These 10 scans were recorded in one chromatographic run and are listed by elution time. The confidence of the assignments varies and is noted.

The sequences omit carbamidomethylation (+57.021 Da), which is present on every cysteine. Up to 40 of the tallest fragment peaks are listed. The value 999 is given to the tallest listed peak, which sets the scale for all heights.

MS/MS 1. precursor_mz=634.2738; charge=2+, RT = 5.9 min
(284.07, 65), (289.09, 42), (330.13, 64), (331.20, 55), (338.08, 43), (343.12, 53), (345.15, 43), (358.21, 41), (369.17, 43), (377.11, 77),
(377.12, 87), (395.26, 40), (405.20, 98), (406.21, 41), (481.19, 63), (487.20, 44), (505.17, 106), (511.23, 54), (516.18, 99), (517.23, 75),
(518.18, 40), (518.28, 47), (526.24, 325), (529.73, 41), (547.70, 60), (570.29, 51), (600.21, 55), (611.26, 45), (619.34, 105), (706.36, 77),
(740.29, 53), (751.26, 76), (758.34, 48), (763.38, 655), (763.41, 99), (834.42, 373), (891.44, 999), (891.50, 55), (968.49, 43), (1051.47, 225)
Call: SECGAGSTLEEK
Confidence: 99%
Close rivals: none close
Elemental formula: C49H82N14O23S | Precursor mass error: -5.3 ppm | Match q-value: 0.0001 | Residues whose order the peaks leave open: S1-E2, E10-K12
Fragment matches: b3 377.11 | y3 405.20 | b5 505.17 | y10-H2O 2+ 517.23 | y4 518.28 | y10 2+ 526.24 | y5 619.34 | y6 706.36 | y7 763.38 | y8 834.42 | y9 891.44 | y10 1051.47

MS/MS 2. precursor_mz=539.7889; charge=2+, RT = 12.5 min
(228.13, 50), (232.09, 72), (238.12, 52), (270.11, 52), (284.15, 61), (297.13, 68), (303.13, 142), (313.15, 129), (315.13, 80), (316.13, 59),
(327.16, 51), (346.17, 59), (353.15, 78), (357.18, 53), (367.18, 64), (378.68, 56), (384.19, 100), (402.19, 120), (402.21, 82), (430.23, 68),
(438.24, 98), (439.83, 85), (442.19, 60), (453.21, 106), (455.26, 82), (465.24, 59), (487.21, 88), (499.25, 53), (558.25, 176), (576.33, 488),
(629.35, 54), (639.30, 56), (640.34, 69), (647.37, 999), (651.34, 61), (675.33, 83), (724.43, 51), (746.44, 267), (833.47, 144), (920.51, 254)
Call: SASSVASGSVVK
Confidence: 90%
Close rivals: none close
Elemental formula: C44H79N13O18 | Precursor mass error: -3.1 ppm | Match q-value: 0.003 | Residues whose order the peaks leave open: S1-A2, S7-K12
Fragment matches: internal SGS 232.09 | b4-H2O 315.13 | y6 576.33 | y7-H2O 629.35 | y7 647.37 | y8 746.44 | y9 833.47 | y10 920.51

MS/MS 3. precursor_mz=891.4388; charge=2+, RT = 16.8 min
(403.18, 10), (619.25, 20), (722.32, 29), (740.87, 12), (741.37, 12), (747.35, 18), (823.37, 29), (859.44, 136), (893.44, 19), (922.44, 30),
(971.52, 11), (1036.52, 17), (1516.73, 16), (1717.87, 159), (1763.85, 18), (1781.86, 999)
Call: VSDTTDKIVTGQM[+15.9949]QSR
Confidence: 90%
Close rivals: none close
Elemental formula: C71H124N22O29S | Precursor mass error: +0.3 ppm | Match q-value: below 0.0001 | Residues whose order the peaks leave open: V1-D3, T5-D6, G11-R16
Fragment matches: b4 403.18 | b6 619.25 | y6 722.32 | y13 2+ 740.87 | y13 2+ M+1 741.37 | b7 747.35 | y7 823.37 | p-CH4SO 2+ 859.44 | y8 922.44 | y9-CH4SO 971.52 | p 1781.86

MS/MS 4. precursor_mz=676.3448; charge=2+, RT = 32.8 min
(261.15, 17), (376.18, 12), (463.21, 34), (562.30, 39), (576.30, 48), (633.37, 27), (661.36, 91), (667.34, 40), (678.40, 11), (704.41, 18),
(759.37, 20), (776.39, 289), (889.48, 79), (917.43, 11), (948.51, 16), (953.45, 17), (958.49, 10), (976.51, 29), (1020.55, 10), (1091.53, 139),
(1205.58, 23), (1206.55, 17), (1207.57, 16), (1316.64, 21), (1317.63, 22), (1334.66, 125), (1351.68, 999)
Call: RLEYVDLSDNK
Confidence: 99%
Close rivals: none close
Elemental formula: C58H94N16O21 | Precursor mass error: -2.1 ppm | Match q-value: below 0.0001 | Residues whose order the peaks leave open: R1-E3
Fragment matches: y3 376.18 | y4 463.21 | b4 562.30 | y5 576.30 | a5 633.37 | b5 661.36 | p-H2O 2+ 667.34 | b6-NH3 759.37 | b6 776.39 | b7 889.48 | a8 948.51 | y8 953.45 | b8-H2O 958.49 | b8 976.51 | b9 1091.53 | b10 1205.58 | p 1351.68

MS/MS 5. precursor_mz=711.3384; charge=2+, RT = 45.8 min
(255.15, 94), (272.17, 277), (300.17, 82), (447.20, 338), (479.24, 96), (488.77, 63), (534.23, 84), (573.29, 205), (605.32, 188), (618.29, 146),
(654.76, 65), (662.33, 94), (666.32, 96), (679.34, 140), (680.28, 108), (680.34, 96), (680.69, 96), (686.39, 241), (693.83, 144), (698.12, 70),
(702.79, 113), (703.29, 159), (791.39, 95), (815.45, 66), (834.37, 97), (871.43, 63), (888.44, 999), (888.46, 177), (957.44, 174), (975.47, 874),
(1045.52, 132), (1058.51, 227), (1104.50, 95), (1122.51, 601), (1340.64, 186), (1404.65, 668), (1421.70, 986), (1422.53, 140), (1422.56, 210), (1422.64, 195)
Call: WLM[+15.9949]SPGEISTER
Confidence: 99%
Close rivals: none close
Elemental formula: C61H96N16O21S | Precursor mass error: -2.4 ppm | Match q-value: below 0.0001 | Residues whose order the peaks leave open: G6-E7, I8-R12
Fragment matches: a2 272.17 | b2 300.17 | b3 447.20 | y9-H2O 2+ 479.24 | b4 534.23 | y5 605.32 | y11 2+ 618.29 | p-CH4SO 2+ 679.34 | y7 791.39 | y8 888.44 | y9 975.47 | y10-CH4SO 1058.51 | y10-H2O 1104.50 | y10 1122.51

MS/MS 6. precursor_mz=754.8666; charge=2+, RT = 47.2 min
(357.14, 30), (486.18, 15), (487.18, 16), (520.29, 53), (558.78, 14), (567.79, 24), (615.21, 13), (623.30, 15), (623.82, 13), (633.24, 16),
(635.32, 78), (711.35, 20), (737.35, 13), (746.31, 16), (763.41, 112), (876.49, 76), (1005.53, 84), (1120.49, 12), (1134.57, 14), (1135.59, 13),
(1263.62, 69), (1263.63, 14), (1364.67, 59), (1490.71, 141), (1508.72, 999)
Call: SGTEEELKDMITR
Confidence: 99%
Close rivals: none close
Elemental formula: C61H105N17O25S | Precursor mass error: -0.1 ppm | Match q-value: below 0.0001 | Residues whose order the peaks leave open: I11-R13
Fragment matches: b4-H2O 357.14 | b5-H2O 486.18 | y4 520.29 | y9-H2O 2+ 558.78 | y9 2+ 567.79 | y10-H2O 2+ 623.30 | b6 633.24 | y5 635.32 | y12 2+ 711.35 | b7 746.31 | y6 763.41 | y7 876.49 | y8 1005.53 | b10 1120.49 | y9 1134.57 | y10 1263.62 | y11 1364.67 | p 1508.72

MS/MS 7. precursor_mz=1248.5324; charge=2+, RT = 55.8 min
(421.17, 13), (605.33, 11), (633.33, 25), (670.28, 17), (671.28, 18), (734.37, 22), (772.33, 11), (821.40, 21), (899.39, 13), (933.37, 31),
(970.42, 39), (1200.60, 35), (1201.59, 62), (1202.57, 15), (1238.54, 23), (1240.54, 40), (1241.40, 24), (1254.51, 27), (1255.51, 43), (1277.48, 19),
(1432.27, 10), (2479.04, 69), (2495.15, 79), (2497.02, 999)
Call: GYGKVLTTCCGEAEAQTCFDTK
Confidence: 60%
Close rivals: another sequence or form, probability 40%
Fragment matches: y5 670.28 | y7 899.39 | y8 970.42

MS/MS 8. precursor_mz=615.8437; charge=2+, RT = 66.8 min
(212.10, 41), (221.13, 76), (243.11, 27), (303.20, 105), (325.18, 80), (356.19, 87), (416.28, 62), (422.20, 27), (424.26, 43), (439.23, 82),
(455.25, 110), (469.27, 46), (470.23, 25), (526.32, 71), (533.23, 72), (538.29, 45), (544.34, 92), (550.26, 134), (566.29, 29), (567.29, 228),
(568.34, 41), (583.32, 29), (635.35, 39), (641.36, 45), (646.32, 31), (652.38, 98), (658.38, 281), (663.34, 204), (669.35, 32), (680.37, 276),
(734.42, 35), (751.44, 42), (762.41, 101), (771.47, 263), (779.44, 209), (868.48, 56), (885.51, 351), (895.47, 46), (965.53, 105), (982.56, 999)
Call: TFPNINQLVGK
Confidence: 99%
Close rivals: none close
Elemental formula: C56H91N15O16 | Precursor mass error: -3.2 ppm | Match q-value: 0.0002 | Residues whose order the peaks leave open: T1-F2, V9-K11
Fragment matches: internal PN 212.10 | a2 221.13 | internal NQ 243.11 | y3 303.20 | internal PNI 325.18 | internal INQ 356.19 | y4 416.28 | internal PNIN 439.23 | internal INQL 469.27 | internal NINQ 470.23 | y5 544.34 | internal PNINQ 567.29 | y6-NH3 641.36 | y6 658.38 | internal PNINQL 680.37 | y7 771.47 | y8-NH3 868.48 | y8 885.51 | y9-NH3 965.53 | y9 982.56

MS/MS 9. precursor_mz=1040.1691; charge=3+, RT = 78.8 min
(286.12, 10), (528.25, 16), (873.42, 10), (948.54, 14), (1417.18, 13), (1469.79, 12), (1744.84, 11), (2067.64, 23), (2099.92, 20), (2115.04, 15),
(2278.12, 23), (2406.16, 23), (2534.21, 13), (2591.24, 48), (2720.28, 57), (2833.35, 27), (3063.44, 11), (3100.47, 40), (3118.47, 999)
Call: GPMIEGQQYELQCDVHDVAPVEYLTVK
Confidence: 90%
Close rivals: none close
Elemental formula: C137H212N34O45S2 | Precursor mass error: +2.2 ppm | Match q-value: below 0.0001 | Residues whose order the peaks leave open: G1-M3, E10-Q12, C13-D14, V15-V18, P20-K27
Fragment matches: b3 286.12 | b5 528.25 | y8 948.54 | y24 2+ 1417.18 | y13 1469.79 | y15 1744.84 | b18 2099.92 | y18 2115.04 | y19 2278.12 | y20 2406.16 | y21 2534.21 | y22 2591.24 | y23 2720.28 | y24 2833.35 | p 3118.47

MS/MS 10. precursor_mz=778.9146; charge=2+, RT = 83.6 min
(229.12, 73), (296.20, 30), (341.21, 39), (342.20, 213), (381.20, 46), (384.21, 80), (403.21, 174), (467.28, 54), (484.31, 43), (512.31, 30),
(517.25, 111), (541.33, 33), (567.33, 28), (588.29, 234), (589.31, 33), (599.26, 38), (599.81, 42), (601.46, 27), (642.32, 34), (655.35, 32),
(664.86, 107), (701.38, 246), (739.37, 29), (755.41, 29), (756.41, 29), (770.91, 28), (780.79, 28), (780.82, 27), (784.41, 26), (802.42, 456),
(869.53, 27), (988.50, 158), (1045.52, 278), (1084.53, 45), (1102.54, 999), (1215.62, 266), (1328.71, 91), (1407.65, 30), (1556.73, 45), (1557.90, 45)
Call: VELLGGWTLANPMR
Confidence: 99%
Close rivals: none close
Elemental formula: C70H113N19O19S | Precursor mass error: -2.2 ppm | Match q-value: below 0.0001 | Residues whose order the peaks leave open: V1-E2, P12-R14
Fragment matches: b2 229.12 | b3 342.20 | y3 403.21 | a5 484.31 | b5 512.31 | y4 517.25 | y5 588.29 | y11-NH3 2+ 599.81 | y12 2+ 664.86 | y6 701.38 | b7 755.41 | y7-H2O 784.41 | y7 802.42 | y8 988.50 | y9 1045.52 | y10-H2O 1084.53 | y10 1102.54 | y11 1215.62 | y12 1328.71

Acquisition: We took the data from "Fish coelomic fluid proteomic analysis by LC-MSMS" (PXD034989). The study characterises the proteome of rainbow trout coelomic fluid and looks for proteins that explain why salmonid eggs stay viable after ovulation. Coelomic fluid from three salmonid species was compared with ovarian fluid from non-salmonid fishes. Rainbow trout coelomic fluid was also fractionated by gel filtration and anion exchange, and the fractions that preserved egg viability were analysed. Proteolysis: trypsin. MS instrument: timsTOF Pro.